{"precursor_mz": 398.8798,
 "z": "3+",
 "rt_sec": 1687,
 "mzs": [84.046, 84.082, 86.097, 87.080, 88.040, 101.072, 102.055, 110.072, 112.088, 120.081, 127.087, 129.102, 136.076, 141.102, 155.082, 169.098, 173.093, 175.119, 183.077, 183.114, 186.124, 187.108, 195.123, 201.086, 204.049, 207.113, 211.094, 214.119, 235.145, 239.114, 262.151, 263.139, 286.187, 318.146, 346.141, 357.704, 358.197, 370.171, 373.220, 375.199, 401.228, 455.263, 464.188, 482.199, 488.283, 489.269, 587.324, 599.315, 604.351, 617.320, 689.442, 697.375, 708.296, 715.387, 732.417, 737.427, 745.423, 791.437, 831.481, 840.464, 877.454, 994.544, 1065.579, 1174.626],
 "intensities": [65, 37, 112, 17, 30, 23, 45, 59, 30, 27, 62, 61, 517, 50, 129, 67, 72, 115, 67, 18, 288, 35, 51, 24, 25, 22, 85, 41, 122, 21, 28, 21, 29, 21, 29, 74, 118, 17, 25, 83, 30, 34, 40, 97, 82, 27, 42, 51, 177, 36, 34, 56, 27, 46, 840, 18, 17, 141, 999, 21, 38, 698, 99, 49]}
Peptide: EAYVQSVRSR
Confidence: 0.99
Other candidates: nothing close
PTMs: none
Monoisotopic mass: 1193.6153 Da
Precursor mass error: +1.9 ppm
Share of listed intensity explained: 68%
Bond coverage: 7 of 9
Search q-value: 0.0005
From protein: Conserved oligomeric Golgi complex subunit 5 (COG5, Q9UP83)
Position in protein: 827-836
Measured neutral mass: 1193.618 Da
Order not shown by the fragments: S6-R8
Fragment matches: 175.119 is y1+; 262.151 is y2+; 604.351 is y5+; 732.417 is y6+; 831.481 is y7+; 994.544 is y8+; 1065.579 is y9+; 201.086 is b2+; 401.228 is y3-NH3+; 587.324 is y5-NH3+; 715.387 is y6-NH3+; 357.704 is y6-H2O++; 358.197 is y6-NH3++; 489.269 is y8-NH3++; 183.077 is b2-H2O+; 346.141 is b3-H2O+; 102.055 is a1+; 173.093 is a2+; 169.098 is int SV-H2O; 187.108 is int SV; 235.145 is int YV-CO; 263.139 is int YV; 84.046 is Imm-E-H2O; 101.072 is Imm-Q; 112.088 is Imm-R-NH3; 136.076 is Imm-Y

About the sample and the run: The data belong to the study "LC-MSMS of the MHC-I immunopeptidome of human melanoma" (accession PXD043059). The sample was sourced from Homo sapiens. Recorded for this sample: extract: MHC class I immunoprecipitated peptides. Sample preparation did not include digestion with a protease. The mass spectrometer was orbitrap.